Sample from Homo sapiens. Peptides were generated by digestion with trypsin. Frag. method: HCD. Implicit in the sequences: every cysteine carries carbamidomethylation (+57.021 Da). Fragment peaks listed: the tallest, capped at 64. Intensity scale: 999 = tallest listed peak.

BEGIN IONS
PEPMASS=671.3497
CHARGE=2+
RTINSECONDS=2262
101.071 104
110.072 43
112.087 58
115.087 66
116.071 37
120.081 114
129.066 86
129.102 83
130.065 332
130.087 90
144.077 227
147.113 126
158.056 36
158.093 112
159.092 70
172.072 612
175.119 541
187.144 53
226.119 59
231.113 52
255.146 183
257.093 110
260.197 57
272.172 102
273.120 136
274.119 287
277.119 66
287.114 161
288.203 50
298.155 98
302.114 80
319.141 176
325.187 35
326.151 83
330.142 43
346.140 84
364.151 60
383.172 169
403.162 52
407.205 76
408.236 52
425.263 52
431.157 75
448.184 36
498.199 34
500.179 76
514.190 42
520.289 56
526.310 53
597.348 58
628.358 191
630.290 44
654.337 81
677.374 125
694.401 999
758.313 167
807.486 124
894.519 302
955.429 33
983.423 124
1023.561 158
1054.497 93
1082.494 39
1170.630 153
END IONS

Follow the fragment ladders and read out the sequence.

Converting the precursor at m/z 671.3497 (2+) to neutral mass gives 1340.685 Da.

For the y series, read from the C-terminus and start from water plus a proton (19.018):
y1 175.119: +156.101 = R
y2 288.203: +113.084 = L/I
y3 425.263: +137.060 = H
y4 526.310: +101.047 = T
y5 597.348: +71.038 = A
y6 694.401: +97.053 = P
y7 807.486: +113.085 = L/I
y8 894.519: +87.033 = S
y9 1023.561: +129.042 = E
y10 1170.630: +147.069 = F
Whole peptide (MH+) minus the last y ion: 171.06 = maybe G + N; order not shown

b series, N-terminal end first, starting from the mass of a proton (1.007):
b ion 172.072: +171.065 = maybe G + N; order not shown
b ion 319.141: +147.069 = F
b ion 448.184: +129.043 = E
b ion 1054.497: +606.313 = a stretch of undetermined residues
The last b ion falls 269.18 short of MH+ minus water, which corresponds to maybe L/I + R; order not shown

From these steps alone: {171.065}FESLPATHLR. Mass does not tell L from I, so L stands for either.

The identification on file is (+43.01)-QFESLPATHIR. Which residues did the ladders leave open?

171.065 Da is (+43.01)-Q, whose residues add up to 171.064.
Its calculated mass is 1340.684 Da, and the precursor gives 1340.685.

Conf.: 0.99
Annotated peaks:
y(1)	175.119
y(2)	288.203
y(3)	425.263
y(4)	526.310
y(5)	597.348
y(6)	694.401
y(7)	807.486
y(8)	894.519
y(9)	1023.561
y(10)	1170.630
b(1)	172.072
b(2)	319.141
b(3)	448.184
b(9)	1054.497
y(1)-17	158.093
y(3)-17	408.236
y(6)-17	677.374
b(2)-17	302.114
b(3)-17	431.157
b(5)-18	630.290
a(1)	144.077
internal FE	277.119
internal FES-18	346.140
internal FES	364.151
internal PATH	407.205
internal PATHI	520.289
Imm-Q	101.071
Imm-H	110.072
Imm-R-17	112.087
Imm-F	120.081